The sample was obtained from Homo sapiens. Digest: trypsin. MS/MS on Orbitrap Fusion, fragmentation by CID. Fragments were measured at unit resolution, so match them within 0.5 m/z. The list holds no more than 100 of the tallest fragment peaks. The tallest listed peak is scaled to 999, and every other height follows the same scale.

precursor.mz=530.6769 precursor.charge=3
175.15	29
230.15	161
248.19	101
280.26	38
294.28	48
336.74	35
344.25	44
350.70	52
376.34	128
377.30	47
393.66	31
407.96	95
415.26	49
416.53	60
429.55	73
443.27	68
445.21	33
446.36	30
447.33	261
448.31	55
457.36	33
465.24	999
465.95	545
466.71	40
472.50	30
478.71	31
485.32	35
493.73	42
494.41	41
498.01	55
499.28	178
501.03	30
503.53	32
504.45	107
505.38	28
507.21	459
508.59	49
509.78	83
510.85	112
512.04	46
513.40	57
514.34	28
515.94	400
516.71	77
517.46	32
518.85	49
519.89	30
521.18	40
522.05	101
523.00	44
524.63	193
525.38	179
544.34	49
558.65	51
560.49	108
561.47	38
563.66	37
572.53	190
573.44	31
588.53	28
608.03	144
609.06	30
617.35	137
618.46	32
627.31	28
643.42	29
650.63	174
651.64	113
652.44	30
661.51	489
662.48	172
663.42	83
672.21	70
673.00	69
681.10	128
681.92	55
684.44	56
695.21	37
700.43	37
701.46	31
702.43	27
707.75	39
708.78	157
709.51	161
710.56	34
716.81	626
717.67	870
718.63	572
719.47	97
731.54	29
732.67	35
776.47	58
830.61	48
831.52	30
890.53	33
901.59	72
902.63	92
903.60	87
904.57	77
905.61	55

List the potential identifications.
(tmt)-K(tmt)INDTIAK(tmt)
Reliability: very high, 99%

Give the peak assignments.
376.34 (y(1)); 407.96 (b(3) 2+); 447.33 (y(2)); 448.31 (y(2) isotope); 465.24 (b(4) 2+); 515.94 (b(5) 2+); 560.49 (y(3)); 561.47 (y(3) isotope); 572.53 (b(6) 2+); 608.03 (b(7) 2+); 661.51 (y(4)); 662.48 (y(4) isotope); 776.47 (y(5)); 890.53 (y(6))